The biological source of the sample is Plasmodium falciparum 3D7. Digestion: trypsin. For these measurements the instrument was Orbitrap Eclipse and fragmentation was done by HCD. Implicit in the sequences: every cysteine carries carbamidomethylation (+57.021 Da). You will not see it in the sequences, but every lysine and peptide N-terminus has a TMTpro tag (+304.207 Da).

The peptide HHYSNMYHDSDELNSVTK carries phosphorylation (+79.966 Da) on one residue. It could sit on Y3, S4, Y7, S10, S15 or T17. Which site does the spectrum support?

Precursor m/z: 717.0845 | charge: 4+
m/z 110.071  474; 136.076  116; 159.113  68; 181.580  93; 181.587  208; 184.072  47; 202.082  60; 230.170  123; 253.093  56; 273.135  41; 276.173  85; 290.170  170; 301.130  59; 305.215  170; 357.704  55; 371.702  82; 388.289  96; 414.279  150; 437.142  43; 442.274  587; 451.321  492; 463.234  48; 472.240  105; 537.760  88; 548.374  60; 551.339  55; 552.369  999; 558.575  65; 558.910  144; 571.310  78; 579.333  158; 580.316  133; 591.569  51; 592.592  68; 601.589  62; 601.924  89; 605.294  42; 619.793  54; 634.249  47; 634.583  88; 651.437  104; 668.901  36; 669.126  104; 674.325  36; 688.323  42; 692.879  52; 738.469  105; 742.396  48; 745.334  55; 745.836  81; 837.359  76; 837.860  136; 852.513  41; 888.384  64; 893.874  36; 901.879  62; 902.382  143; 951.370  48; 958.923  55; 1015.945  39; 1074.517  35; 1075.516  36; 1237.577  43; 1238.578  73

site: S10 | peptide: HHYSNMYHDS[Phospho]DELNSVTK. S10 accounts for b9²⁺ at 745.334 and b7 at 1237.577, which Y7 cannot do. Localization to S10 is in line with b12³⁺ at 634.249, y4 at 738.469 and y5 at 852.513; localization to S15 is not. For b5²⁺ at 472.240, b6²⁺ at 537.760 and b9²⁺ at 745.334, S10 gives a match and placement on S4 gives none.

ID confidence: 0.99
Assigned peaks: 552.369 y2; 442.274 b1; 451.321 y1; 110.071 immonium H; 305.215 tag ion; 290.170 b2²⁺; 579.333 b2; 414.279 a1; 837.860 b11-H3PO4²⁺ isotope; 136.076 immonium Y; 738.469 y4; 472.240 b5²⁺; 651.437 y3; 634.583 b12³⁺ isotope; 537.760 b6²⁺; 371.702 b3²⁺; 745.836 b9²⁺ isotope; 837.359 b11-H3PO4²⁺; 901.879 b12-H3PO4²⁺; 202.082 int(SN); 301.130 int(HY); 253.093 int(HD); 745.334 b9²⁺; 551.339 a2; 742.396 b3; 463.234 b5-H2O²⁺; 184.072 int(SN-H2O); 634.249 b12³⁺; 1237.577 b7; 852.513 y5; 273.135 int(HY-CO); 1075.516 b6 isotope; 1074.517 b6